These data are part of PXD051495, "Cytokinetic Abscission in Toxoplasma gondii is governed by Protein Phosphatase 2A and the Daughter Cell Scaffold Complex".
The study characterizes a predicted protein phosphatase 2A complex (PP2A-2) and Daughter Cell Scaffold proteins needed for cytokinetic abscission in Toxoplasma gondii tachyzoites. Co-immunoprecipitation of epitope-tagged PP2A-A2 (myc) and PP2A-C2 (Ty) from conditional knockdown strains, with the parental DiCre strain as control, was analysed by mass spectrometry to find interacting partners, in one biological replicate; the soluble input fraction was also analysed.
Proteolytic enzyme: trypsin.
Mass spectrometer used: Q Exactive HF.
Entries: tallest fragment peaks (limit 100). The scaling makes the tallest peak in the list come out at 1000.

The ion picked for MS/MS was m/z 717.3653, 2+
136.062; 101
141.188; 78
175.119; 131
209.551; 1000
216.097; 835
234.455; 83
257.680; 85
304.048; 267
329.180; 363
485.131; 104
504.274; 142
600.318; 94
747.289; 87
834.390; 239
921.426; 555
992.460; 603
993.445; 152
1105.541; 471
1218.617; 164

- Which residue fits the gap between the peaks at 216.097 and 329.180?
  The spacing comes out at 113.083. That corresponds to leucine or isoleucine (L/I), residue mass 113.084.

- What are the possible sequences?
  SQILASGSADETVR [very high, 99%]

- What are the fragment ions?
  175.119 = y1, 504.274 = y4, 834.390 = y8, 921.426 = y9, 992.460 = y10, 1105.541 = y11, 1218.617 = y12, 216.097 = b2, 329.180 = b3

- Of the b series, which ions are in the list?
  b2 and b3.

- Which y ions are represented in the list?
  y1, y4, y8, y9, y10, y11 and y12.